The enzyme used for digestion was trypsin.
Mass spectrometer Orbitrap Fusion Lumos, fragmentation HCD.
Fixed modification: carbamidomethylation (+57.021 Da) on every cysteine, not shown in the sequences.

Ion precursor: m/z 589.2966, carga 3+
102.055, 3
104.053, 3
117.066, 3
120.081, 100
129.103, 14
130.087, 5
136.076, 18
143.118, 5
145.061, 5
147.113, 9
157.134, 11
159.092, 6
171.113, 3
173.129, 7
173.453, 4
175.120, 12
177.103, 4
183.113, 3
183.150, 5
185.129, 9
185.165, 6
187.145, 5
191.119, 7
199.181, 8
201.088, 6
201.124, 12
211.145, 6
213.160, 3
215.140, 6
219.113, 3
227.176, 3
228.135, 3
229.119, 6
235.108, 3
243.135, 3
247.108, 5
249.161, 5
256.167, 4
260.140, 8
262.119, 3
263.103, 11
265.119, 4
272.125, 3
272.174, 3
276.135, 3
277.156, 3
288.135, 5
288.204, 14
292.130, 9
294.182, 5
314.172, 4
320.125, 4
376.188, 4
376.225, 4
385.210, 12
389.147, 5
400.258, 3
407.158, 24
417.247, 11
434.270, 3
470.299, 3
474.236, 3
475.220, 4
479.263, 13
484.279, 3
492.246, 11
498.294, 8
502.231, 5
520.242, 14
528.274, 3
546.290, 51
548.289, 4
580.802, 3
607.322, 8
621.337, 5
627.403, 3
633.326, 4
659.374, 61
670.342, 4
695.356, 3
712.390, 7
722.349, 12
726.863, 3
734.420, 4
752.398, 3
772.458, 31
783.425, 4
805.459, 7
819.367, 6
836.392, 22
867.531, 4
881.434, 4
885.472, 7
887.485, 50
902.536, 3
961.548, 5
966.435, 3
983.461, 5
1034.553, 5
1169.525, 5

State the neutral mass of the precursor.
Neutral mass = 3 × (m/z − 1.00728) = 1764.868 Da.

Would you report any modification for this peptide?
No, none to report.

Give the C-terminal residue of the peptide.
K = lysine.

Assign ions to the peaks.
102.055 = E immonium, 120.081 = F immonium, 129.103 = y1-H2O, 130.087 = y1-NH3, 147.113 = y1, 157.134 = a2, 183.113 = y3^2, 185.129 = b2, 256.167 = b3, 272.125 = int. AAE, 276.135 = int. GAF, 277.156 = y2-NH3, 294.182 = y2, 314.172 = int. AEI, 385.210 = b4, 470.299 = a5, 479.263 = y5, 498.294 = b5, 607.322 = y6, 712.390 = b7, 722.349 = y7, 783.425 = b8, 819.367 = y8-NH3, 836.392 = y8, 966.435 = y9-NH3, 983.461 = y9, 1169.525 = y11

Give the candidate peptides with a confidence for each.
#1 LAAEIVDAFNDQGGAFK (confidence 99%)
Probable co-eluting peptide: SGFDLIEEIR [z=2] - 145.061 = b2, 175.120 = y1, 288.204 = y2, 292.130 = b3, 407.158 = b4, 417.247 = y3, 520.242 = b5, 546.290 = y4, 633.326 = b6, 659.374 = y5, 772.458 = y6, 887.485 = y7, 1034.553 = y8